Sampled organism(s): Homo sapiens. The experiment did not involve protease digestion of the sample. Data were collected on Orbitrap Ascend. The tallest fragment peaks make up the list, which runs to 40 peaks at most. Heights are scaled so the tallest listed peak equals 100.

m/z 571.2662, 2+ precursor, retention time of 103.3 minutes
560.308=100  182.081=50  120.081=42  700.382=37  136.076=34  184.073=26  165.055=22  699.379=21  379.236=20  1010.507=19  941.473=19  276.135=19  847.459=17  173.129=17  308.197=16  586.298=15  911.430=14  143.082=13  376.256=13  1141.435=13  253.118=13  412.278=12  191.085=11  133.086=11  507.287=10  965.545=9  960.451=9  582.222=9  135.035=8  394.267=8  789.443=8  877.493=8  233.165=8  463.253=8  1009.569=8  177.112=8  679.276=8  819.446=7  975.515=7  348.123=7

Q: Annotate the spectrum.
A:
y1 +Y 182.081
y2 +A 253.118
y4 +PL 463.253
y5 +P 560.308
b3 +SME 348.123
b5 +SF 582.222
b6 +P 679.276
b9 +PLA 960.451
a2 191.085
int PPL 308.197
int PPLA 379.236
immonium F 120.081
immonium Y 136.076

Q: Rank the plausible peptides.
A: SMESFPPLAY, probability 99%

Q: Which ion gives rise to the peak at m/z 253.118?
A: The ion y2 accounts for m/z 253.118: the last 2 residues (AY), charge 1+.